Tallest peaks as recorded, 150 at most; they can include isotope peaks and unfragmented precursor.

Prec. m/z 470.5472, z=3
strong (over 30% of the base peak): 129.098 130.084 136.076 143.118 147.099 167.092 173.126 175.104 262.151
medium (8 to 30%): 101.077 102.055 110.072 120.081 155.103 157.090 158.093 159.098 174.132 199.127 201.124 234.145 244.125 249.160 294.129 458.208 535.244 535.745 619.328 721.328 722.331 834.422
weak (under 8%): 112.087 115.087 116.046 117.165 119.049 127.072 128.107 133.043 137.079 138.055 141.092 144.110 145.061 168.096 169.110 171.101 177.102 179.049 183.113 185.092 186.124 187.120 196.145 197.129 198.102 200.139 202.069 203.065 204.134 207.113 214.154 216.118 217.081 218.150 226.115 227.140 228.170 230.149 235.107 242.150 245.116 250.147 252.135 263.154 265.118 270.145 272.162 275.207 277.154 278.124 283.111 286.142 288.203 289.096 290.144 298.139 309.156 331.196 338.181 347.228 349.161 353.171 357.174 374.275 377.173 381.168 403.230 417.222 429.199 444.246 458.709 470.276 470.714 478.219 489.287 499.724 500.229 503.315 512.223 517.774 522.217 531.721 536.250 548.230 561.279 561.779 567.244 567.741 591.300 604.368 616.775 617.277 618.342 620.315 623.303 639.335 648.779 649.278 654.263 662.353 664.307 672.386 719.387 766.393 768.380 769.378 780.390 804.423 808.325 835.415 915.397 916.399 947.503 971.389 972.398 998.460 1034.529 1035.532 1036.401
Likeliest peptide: IYAM[+15.9949]H[+57.0215]WGTDSR, 90%
Modifications: oxidation on M4 and carbamidomethylation on H5 | Chemical formula: C61H88N18O19S | Mass error: +0.3 ppm | Explained intensity: 28% | Precursor neutral mass: 1408.620 Da
Peak annotations: 110.072 Imm-H; 112.087 Imm-R-17; 136.076 Imm-Y; 137.079 Imm-Y iso1; 249.160 a2; 262.151 y2; 263.154 y2 iso1; 277.154 b2; 377.173 y3; 429.199 b6-18^2; 458.208 y7^2; 458.709 y7^2 iso1; 478.219 y4; 499.724 y8-64^2; 500.229 y8-64^2 iso1; 531.721 y8^2; 535.244 y5; 536.250 y5 iso1; 567.244 y9^2; 567.741 y9^2 iso1; 616.775 y10-64^2; 617.277 y10-64^2 iso1; 648.779 y10^2; 649.278 y10^2 iso1; 721.328 y6; 722.331 y6 iso1; 915.397 y7; 916.399 y7 iso1

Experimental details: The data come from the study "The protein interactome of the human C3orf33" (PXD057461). Material from Homo sapiens was analysed. The study maps the protein interaction partners of the poorly characterised human protein C3orf33. U2OS cells stably expressing C3orf33 with an N-terminal or C-terminal 3xFlag tag were used for anti-Flag affinity purification followed by mass spectrometry. Experimental condition: strain: U2OS; material: cells; genotype: stable expression of 3xFlag-tagged C3orf33; treatment: anti-Flag affinity purification; medium: DMEM high glucose with 10% FBS; extract: anti-Flag bead eluate (3xFlag peptide competition). Digested with trypsin. The mass spectrometer was Q Exactive.